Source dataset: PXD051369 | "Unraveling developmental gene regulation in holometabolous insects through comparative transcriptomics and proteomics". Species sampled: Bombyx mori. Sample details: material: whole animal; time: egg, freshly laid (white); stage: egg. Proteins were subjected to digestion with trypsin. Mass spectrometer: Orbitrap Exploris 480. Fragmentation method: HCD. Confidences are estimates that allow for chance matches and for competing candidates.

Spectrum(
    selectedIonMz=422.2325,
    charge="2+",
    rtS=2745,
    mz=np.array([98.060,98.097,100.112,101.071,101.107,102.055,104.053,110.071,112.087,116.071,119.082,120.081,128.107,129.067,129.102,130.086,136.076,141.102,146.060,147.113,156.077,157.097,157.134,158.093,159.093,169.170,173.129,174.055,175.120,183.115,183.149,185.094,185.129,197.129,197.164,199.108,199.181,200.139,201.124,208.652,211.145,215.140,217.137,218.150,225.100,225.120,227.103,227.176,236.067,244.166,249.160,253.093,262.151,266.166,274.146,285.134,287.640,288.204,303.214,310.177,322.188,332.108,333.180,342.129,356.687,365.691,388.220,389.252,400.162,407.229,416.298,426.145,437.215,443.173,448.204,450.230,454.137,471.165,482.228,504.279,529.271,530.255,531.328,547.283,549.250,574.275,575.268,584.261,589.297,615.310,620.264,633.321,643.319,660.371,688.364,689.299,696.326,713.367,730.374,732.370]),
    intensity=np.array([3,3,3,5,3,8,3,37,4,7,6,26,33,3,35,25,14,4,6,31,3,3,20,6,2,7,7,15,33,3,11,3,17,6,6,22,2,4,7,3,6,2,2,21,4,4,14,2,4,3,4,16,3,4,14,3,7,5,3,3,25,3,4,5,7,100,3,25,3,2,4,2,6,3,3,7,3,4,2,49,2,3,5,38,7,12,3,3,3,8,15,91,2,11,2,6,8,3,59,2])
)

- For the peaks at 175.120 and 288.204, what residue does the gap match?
  Observed 113.084, residue mass 113.084, matched to leucine or isoleucine (L/I).

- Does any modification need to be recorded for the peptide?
  No, none to report.

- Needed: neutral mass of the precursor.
  842.450 Da = 2 × (m/z − 1.00728).

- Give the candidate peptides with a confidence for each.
  - LPEDTLR - near certain, 99%

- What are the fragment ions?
  - 102.055: imm E
- 112.087: imm R-NH3
- 158.093: y1-NH3
- 175.120: y1
- 183.149: a2
- 211.145: b2
- 288.204: y2
- 342.129: int PED
- 356.687: y6-H2O^2
- 365.691: y6^2
- 389.252: y3
- 504.279: y4
- 615.310: y5-H2O
- 633.321: y5
- 730.374: y6

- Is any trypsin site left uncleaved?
  No site was missed.